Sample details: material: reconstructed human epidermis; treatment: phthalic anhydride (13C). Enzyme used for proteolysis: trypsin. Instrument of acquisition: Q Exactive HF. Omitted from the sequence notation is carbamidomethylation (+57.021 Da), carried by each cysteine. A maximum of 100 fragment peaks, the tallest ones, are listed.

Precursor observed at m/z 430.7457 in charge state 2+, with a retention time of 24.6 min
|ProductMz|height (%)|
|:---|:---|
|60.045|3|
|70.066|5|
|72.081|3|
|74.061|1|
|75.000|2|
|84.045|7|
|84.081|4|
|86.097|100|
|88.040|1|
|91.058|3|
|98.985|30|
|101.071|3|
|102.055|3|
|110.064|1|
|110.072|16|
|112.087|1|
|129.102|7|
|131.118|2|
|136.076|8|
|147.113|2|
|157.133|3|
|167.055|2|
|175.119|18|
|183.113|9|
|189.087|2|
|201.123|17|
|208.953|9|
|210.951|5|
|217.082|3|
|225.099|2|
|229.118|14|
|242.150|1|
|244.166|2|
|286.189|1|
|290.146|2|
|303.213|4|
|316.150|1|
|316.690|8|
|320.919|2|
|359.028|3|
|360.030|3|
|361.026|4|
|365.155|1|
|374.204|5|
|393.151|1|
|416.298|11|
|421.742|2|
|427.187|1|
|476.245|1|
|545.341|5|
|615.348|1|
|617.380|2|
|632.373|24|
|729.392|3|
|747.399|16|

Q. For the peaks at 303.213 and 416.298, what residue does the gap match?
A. The observed gap, 113.085, agrees with the residue mass of leucine or isoleucine (L/I), 113.084.

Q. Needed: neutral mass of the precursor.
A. 859.477 Da. Working: subtract the proton mass 1.00728 from the m/z, then multiply by 2.

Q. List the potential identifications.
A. VESEIRK
Match confidence: 0.98

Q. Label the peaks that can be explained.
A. 60.045 immonium S; 72.081 immonium V; 84.045 immonium E-H2O; 84.081 immonium K-NH3; 86.097 immonium L/I; 102.055 immonium E; 112.087 immonium R-NH3; 129.102 y1-H2O; 147.113 y1; 189.087 int ES-CO; 201.123 a2; 217.082 int ES; 229.118 b2; 286.189 y2-NH3; 303.213 y2; 316.150 b3; 316.690 y5^2; 416.298 y3; 421.742 p-H2O^2; 427.187 b4-H2O; 545.341 y4; 615.348 y5-NH3; 632.373 y5

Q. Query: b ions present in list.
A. b2 and b3.